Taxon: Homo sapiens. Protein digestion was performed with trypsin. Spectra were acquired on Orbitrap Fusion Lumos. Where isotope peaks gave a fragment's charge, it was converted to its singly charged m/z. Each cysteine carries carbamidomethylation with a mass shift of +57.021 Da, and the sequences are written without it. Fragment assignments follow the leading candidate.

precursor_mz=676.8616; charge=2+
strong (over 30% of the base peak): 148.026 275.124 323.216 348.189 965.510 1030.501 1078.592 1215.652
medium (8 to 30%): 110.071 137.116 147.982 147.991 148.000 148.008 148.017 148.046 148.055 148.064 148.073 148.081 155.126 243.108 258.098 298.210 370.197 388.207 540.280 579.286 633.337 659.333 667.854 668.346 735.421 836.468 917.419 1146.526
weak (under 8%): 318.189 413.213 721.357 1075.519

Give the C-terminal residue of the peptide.
K = lysine.

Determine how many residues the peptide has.
Length: 13 residues.

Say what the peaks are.
- 155.126: y1 +K(+8)
- 323.216: y3 +PA
- 735.421: y8
- 836.468: y9 +T
- 965.510: y10 +E
- 1078.592: y11 +I
- 1215.652: y12 +H
- 275.124: b2 +HH
- 388.207: b3 +I
- 917.419: b9
- 1030.501: b10 +L
- 137.116: y1-H2O
- 370.197: b3-H2O
- 667.854: precursor-H2O++
- 668.346: precursor-NH3++
- 243.108: GGQ internal
- 110.071: immonium H

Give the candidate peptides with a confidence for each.
HHIETGGGQLPAK(+8)
Confidence: 0.99
Alternative assignments: none

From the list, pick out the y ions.
y1, y3, y8, y9, y10, y11 and y12.

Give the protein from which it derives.
Stalled ribosome sensor GCN1 (GCN1, Q92616), residues 2538 to 2550.

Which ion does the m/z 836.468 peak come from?
m/z: 836.468 | Ion: y9 | Description: the last 9 residues (TGGGQLPAK), charge 1+

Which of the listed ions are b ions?
b2, b3, b9 and b10.